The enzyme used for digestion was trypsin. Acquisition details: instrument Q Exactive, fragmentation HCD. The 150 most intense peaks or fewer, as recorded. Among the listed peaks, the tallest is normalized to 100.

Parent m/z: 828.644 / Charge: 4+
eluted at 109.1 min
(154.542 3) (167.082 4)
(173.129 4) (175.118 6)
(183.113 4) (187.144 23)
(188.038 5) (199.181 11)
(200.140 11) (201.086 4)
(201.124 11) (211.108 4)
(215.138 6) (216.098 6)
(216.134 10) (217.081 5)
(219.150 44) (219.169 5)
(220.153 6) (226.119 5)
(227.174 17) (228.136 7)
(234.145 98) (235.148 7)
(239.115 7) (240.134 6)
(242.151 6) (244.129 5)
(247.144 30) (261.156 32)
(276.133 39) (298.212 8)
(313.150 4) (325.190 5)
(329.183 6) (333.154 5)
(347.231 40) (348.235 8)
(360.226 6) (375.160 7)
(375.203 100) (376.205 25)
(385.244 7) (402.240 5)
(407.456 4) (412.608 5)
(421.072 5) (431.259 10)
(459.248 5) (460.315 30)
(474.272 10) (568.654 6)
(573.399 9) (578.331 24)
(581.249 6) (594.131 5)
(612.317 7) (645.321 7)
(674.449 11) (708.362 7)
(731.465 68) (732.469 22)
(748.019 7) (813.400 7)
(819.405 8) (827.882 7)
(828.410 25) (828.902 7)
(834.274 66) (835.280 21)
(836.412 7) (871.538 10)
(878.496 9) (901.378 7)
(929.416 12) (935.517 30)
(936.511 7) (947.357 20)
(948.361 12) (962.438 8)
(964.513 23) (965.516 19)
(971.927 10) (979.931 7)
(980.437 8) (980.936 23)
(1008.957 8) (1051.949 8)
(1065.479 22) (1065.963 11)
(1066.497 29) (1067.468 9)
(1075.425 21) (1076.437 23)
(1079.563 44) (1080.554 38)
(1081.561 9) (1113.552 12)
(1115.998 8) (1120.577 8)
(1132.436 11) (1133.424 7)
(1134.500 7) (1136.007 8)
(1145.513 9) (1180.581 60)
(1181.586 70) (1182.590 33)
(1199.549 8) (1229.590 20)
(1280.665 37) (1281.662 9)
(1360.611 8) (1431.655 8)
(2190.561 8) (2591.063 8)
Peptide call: EAENC[+57.0215]DALQGFQVC[+57.0215]HSLGGGTGSGM[+15.9949]GTLLISK as its M+1 isotope
Reliability: leaning
Not ruled out: EAEN[+0.9840]C[+57.0215]DALQGFQVC[+57.0215]HSLGGGTGSGM[+15.9949]GTLLISK, doubtful
Measured neutral mass: 3310.547 Da (M+1 peak)
Peak annotations, assuming the first: 234.145 -> y2; 347.231 -> y3; 460.315 -> y4; 573.399 -> y5; 674.449 -> y6; 731.465 -> y7; 878.496 -> y8; 935.517 -> y9; 1079.563 -> y11; 201.086 -> b2; 1065.963 -> b20(2+); 216.134 -> y2-H2O; 836.412 -> y18-NH3(2+); 216.098 -> internal GGT; 228.136 -> internal LGG; 333.154 -> internal QGF; 375.203 -> internal FQV; 385.244 -> internal GTLL; 235.148 -> y2+i; 348.235 -> y3+i; 376.205 -> internal FQV+i; 732.469 -> y7+i